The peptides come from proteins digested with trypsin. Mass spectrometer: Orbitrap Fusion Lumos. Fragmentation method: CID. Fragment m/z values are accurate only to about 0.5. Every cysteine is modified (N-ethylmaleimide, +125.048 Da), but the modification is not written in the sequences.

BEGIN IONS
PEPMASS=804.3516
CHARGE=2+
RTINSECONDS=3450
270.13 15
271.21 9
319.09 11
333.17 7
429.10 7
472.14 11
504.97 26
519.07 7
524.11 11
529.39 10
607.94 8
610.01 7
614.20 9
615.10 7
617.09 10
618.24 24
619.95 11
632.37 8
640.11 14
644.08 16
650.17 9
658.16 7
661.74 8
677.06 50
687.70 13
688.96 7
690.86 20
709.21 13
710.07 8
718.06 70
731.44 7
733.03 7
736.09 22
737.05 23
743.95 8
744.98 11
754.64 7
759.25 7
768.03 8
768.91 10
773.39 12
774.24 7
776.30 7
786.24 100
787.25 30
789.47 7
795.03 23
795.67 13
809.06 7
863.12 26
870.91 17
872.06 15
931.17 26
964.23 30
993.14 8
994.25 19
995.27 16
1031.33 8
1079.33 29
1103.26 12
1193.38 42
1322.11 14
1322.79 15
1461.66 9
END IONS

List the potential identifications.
{"TALENDTWGDWGDK": "99%"}

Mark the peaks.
{"y3": 319.09, "y4": 504.97, "y5": 619.95, "b6": 644.08, "y11^2": 661.74, "y6": 677.06, "y12^2": 718.06, "prec-H2O^2": 795.03, "y7": 863.12, "b8": 931.17, "y8": 964.23, "y9": 1079.33, "b10": 1103.26, "y10": 1193.38, "y11": 1322.11}

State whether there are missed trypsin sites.
It has none.

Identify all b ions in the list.
b6, b8 and b10.

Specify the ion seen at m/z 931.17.
The ion at m/z 931.17 is b8, corresponding to the first 8 residues (TALENDTW), charge 1+.